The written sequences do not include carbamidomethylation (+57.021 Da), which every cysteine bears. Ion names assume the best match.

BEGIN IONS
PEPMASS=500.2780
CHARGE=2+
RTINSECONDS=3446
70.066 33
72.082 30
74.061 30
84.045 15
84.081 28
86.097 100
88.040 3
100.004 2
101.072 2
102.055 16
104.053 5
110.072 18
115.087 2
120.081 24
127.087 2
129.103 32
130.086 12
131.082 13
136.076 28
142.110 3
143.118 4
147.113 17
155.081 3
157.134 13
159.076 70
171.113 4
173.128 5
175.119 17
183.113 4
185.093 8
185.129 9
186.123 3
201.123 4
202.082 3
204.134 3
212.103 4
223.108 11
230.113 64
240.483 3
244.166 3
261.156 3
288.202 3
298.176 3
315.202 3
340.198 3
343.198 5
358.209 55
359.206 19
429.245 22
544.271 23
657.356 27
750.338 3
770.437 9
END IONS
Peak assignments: 86.097 = Imm-L/I; 159.076 = b2; 230.113 = b3; 358.209 = y4; 70.066 = Imm-P; 129.103 = y1-18; 74.061 = a1; 84.081 = Imm-K-17; 657.356 = y7; 544.271 = y6; 429.245 = y5; 147.113 = y1; 131.082 = a2; 157.134 = int AL-28; 130.086 = y1-17; 185.129 = int AL; 770.437 = y8; 343.198 = b4; 212.103 = b3-18; 340.198 = y4-18; 315.202 = a4; 204.134 = y2; 155.081 = int PG; 261.156 = y3; 186.123 = y2-18; 88.040 = Imm-D; 127.087 = int PG-28
Top candidate: TGALLDAPGGK [firm]
Molecular formula: C43H74N12O15; Cleavages seen: 9 of 10; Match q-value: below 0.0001; Protein's organism: Glycine max; Order taken from the database: T1-G2

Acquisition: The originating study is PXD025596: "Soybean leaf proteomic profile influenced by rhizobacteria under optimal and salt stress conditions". organism=Glycine max. Proteolytic enzyme: trypsin. Instrument for these spectra: Q Exactive HF.